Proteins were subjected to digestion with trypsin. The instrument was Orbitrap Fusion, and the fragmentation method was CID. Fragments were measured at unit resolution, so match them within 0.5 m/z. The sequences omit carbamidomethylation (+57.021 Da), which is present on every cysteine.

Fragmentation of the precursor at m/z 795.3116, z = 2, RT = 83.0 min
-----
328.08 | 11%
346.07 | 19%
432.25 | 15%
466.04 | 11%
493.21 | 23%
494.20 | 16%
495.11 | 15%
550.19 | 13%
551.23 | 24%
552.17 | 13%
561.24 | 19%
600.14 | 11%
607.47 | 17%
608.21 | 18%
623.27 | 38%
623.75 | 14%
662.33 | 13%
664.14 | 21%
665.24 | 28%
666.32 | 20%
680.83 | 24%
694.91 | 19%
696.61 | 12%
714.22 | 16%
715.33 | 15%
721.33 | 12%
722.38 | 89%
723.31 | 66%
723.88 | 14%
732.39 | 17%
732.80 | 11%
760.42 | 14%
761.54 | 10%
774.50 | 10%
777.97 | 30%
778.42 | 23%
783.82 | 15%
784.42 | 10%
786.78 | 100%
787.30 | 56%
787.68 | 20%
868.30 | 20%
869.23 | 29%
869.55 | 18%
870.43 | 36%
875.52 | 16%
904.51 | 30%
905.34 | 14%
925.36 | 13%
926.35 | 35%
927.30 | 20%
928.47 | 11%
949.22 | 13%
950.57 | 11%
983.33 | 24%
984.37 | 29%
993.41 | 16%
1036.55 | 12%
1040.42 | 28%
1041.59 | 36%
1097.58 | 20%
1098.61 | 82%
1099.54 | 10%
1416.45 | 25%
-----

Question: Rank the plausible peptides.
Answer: DDDFGGGGFGGGGGFDR
How sure: 99%

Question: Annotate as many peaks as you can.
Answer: b3-H2O+ = 328.08 | b3+ = 346.07 | b4+ = 493.21 | b5+ = 550.19 | y5+ = 551.23 | y6+ = 608.21 | y14++ = 623.27 | b7+ = 664.14 | y7+ = 665.24 | b8+ = 721.33 | y8+ = 722.38 | precursor-NH3++ = 787.30 | b9+ = 868.30 | y9+ = 869.23 | b10+ = 925.36 | y10+ = 926.35 | y10+ isotope = 927.30 | y11+ = 983.33 | y12+ = 1040.42 | y13+ = 1097.58

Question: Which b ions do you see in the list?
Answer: b3, b4, b5, b7, b8, b9 and b10.

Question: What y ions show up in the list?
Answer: y5, y6, y7, y8, y9, y10, y11, y12, y13 and y14.

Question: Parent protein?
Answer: RNA helicase (AB1Y20_017704, A0AB34JP82), residues 581 to 597.

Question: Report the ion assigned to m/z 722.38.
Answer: Peak m/z 722.38 -> y8+: the last 8 residues (GGGGGFDR), charge 1+.